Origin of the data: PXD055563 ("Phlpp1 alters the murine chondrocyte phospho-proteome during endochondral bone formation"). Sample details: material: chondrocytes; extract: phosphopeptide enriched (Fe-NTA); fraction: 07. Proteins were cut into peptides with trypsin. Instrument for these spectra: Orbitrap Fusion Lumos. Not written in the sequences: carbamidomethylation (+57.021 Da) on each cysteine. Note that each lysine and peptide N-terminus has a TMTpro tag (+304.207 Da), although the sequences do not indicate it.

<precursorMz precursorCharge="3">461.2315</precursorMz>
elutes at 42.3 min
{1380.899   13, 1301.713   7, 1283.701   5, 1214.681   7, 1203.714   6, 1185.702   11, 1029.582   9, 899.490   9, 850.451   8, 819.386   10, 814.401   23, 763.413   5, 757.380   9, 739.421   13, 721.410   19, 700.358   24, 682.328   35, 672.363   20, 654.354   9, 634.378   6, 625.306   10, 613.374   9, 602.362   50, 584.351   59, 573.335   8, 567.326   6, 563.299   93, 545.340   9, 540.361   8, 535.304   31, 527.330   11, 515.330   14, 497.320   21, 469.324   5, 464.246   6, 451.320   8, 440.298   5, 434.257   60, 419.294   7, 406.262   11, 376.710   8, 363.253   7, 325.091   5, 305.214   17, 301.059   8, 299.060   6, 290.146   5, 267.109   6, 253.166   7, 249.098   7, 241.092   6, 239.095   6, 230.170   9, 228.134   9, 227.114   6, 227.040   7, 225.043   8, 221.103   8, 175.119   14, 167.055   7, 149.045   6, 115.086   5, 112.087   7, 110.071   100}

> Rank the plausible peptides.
{"EEHGGLIRS[+79.9663]": "very strong"}

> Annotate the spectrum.
mz,ion
110.07,imm H
563.30,b2
434.26,b1
584.35,y6-H3PO4
682.33,y6
535.30,a2
700.36,b3
814.40,b5
672.36,a3
721.41,y7-H3PO4
305.21,whole tag
527.33,y5-H3PO4
406.26,a1
625.31,y5
819.39,y7
228.13,internal GGL
757.38,b4
850.45,y8-H3PO4
112.09,imm R-NH3
249.10,internal EH-H2O
267.11,internal EH
464.25,b6 2+
440.30,internal GLIR
325.09,y2-NH3

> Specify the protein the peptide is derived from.
Splicing factor U2AF 65 kDa subunit (U2af2, P26369), residues 71 to 79.

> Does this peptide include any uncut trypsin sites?
1 altogether: after R8.

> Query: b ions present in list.
b1, b2, b3, b4, b5 and b6.